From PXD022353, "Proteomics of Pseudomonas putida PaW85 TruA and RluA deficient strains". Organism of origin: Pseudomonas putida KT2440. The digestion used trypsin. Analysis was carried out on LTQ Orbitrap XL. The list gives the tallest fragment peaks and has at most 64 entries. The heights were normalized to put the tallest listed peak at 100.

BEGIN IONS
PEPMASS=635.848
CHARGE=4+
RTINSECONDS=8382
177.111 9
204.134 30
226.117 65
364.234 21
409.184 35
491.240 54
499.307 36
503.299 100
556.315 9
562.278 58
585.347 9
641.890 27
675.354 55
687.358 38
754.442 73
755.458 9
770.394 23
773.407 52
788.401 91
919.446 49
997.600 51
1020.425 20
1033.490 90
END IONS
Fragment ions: 204.13 is y2, 226.12 is internal-PQ, 499.31 is y10^2+, 503.30 is y15^3+, 556.32 is b5, 585.35 is y12^2+, 641.89 is y13^2+, 687.36 is b6, 754.44 is y15^2+, 770.39 is b7-H2O, 788.40 is b7, 919.45 is b8, 997.60 is y10, 1033.49 is b9
Interpretation: RLQASMTMNPQLTAPIAKGDVIGK
How sure: probable, 90%
Close rivals: -
PTMs: none | Formula: C109H190N32O33S2 | Backbone bonds with an ion: 9 of 23 | Species: Pseudomonas putida | Neutral mass: 2539.363 Da | Order not shown by the fragments: R1-S5, P10-Q11, T13-A14, P15-I22, G23-K24